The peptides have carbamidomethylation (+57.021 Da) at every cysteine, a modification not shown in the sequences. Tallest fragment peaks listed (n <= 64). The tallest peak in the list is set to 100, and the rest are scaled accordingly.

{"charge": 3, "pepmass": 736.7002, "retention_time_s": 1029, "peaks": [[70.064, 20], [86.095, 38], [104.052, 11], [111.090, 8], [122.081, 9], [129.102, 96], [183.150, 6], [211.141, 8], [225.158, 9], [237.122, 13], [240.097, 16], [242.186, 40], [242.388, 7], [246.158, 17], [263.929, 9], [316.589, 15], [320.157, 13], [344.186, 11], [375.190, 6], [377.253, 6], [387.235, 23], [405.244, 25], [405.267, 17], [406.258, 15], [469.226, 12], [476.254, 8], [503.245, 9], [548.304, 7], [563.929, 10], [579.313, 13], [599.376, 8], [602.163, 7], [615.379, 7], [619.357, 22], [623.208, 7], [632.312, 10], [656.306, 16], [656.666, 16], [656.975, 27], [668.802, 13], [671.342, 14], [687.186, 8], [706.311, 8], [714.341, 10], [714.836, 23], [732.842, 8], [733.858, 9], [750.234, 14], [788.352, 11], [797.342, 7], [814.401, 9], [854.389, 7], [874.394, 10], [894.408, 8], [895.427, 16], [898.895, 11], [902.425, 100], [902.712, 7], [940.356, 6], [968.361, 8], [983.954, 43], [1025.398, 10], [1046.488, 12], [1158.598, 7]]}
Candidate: LKYPLEEFGKENQQEEAR (prob. 90%)
Modifications: none; Theoretical neutral mass: 2207.0859 Da; Mass error: -3.2 ppm; Share of listed intensity explained: 41%; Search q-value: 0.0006; Stretches of unproven order: L1-K2, P4-L5, E7-E11, N12-Q13, Q14-E16, A17-R18
Labelled peaks: 902.425 (y15^2+), 983.954 (y16^2+), 242.186 (b2), 86.095 (immonium L/I), 405.244 (b3), 387.235 (b3-18), 70.064 (immonium P), 246.158 (y2), 656.306 (y16^3+), 469.226 (int(PLEE)), 788.352 (y13-18^2+), 632.312 (y5), 874.394 (y7), 503.245 (int(YPLE)), 225.158 (b2-17), 732.842 (y12^2+), 615.379 (b5), 377.253 (a3)

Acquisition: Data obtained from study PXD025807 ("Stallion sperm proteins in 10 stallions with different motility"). Sampled organism(s): Equus caballus. Sample details: material: spermatozoa; method: reversed-phase UHPLC, positive ESI, Q-TOF, auto MS/MS, label-free. Digestion enzyme: trypsin. Dissociation method: CID.